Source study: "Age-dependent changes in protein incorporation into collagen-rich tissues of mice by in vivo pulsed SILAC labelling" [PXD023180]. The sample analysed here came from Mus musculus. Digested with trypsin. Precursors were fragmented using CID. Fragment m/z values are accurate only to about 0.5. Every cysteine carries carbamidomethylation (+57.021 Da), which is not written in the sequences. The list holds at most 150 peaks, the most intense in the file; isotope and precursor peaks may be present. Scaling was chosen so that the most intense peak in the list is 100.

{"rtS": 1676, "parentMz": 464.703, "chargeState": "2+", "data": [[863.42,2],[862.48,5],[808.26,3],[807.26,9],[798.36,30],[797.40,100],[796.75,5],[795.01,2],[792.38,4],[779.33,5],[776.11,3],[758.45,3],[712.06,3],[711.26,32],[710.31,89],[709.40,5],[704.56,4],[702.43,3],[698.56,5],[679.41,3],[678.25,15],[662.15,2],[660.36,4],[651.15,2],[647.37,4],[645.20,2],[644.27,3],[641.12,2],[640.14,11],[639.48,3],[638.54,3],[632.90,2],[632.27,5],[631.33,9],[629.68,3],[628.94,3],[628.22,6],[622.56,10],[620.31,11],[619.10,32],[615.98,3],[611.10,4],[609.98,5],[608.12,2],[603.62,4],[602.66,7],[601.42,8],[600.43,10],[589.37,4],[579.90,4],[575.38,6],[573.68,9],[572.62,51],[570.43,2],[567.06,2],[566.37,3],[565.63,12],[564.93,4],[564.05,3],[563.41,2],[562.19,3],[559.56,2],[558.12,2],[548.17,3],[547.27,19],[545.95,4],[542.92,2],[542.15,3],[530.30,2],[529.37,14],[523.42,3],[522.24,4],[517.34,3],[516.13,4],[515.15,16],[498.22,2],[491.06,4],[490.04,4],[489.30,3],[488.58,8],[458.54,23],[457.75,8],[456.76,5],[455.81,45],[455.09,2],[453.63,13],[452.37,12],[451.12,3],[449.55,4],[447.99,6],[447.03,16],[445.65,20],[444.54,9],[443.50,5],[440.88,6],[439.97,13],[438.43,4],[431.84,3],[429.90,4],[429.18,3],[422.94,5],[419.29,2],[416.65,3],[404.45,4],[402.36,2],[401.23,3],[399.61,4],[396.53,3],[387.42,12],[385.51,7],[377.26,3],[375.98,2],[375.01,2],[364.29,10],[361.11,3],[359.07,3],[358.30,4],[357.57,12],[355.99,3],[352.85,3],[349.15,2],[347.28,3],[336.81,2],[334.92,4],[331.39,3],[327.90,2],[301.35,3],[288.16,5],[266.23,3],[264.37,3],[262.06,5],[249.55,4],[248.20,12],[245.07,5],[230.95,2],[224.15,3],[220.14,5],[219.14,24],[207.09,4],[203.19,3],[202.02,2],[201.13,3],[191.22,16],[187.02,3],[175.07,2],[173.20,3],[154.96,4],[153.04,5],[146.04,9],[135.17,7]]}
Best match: MSYCYAK(+6.02) (99%)
PTMs: a heavy SILAC label on K7 | Molecular formula: C34[13C]6H59N9O12S2 | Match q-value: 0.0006 | Observed mass: 927.391 Da | Order not shown by the fragments: A6-K7
Fragment assignments: 224.15 = y2+, 547.27 = y4+, 710.31 = y5+, 797.40 = y6+, 219.14 = b2+, 542.15 = b4+, 201.13 = b2-H2O+, 364.29 = b3-H2O+, 191.22 = a2+, 455.81 = precursor-H2O++, 548.17 = y4+ 13C, 711.26 = y5+ 13C, 798.36 = y6+ 13C